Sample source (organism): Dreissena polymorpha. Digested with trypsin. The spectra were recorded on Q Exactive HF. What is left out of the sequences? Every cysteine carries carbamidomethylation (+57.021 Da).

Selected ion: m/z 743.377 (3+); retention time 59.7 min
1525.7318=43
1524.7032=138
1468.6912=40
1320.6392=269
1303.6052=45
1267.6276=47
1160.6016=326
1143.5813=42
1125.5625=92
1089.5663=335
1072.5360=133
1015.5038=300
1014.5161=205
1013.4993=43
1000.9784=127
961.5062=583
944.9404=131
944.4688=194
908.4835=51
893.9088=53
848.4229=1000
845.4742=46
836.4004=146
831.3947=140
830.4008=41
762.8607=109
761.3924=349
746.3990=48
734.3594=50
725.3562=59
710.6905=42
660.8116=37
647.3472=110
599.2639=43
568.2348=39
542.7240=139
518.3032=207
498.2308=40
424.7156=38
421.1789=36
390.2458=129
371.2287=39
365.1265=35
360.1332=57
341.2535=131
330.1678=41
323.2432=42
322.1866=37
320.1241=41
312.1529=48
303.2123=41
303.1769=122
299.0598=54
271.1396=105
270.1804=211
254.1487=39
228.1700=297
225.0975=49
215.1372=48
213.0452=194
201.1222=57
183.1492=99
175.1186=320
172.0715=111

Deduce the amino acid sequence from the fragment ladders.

With m/z 743.377 and charge 3+, the precursor has a neutral mass of 2227.109 Da.

y ions read from the C-terminal end; the starting point is water plus a proton (19.018):
y1 175.1186: +156.1008 = R
y2 303.2123: +128.0937 = K
y3 390.2458: +87.0335 = S
y4 518.3032: +128.0574 = Q
y5 647.3472: +129.0440 = E
y6 761.3924: +114.0452 = N
y7 848.4229: +87.0305 = S
y8 961.5062: +113.0833 = L/I
y9 1089.5663: +128.0601 = Q
y10 1160.6016: +71.0353 = A
y11 1320.6392: +160.0376 = C(+57.02)
MH+ - last y ion: 907.48 = a gap (residues unknown)

b ions in order from the N-terminus, measured from a proton (1.007):
b2 228.1700: +227.1627 = a gap that may be K + V (this step gives no order)
b3 341.2535: +113.0835 = L/I
b(n) 908.4835: +567.2300 = a gap (residues unknown)
b(n) 1267.6276: +359.1441 = a gap (residues unknown)

Partial sequence: {227.1627}L{567.2300}CAQLSNEQSKR. I and L are not distinguished.

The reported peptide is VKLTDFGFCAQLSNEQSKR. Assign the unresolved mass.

The gap of 227.1627 is VK, calculated 227.163.
The gap of 567.2300 is TDFGF, calculated 567.233.
The whole peptide comes to 2227.106 Da, against 2227.109 measured.

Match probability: 99%
Annotated peaks: 848.4229 y7+, 961.5062 y8+, 761.3924 y6+, 1089.5663 y9+, 1160.6016 y10+, 175.1186 y1+, 228.1700 b2+, 1320.6392 y11+, 518.3032 y4+, 944.4688 y8-NH3+, 836.4004 y14++, 831.3947 y7-NH3+, 1524.7032 y13+, 1072.5360 y9-NH3+, 341.2535 b3+, 390.2458 y3+, 1000.9784 y17++, 647.3472 y5+, 762.8607 y13++, 725.3562 b13-H2O++, 201.1222 internal LS, 360.1332 internal CAQ, 893.9088 y15++, 908.4835 b8+, 734.3594 b13++, 215.1372 internal LT, 312.1529 internal LTD-H2O, 1267.6276 b11+, 1303.6052 y11-NH3+, 323.2432 b3-H2O+, 1143.5813 y10-NH3+, 320.1241 internal DFG, 330.1678 internal LTD, 303.2123 y2+, 830.4008 y7-H2O+, 424.7156 y7++, 660.8116 y11++, 365.1265 internal GFC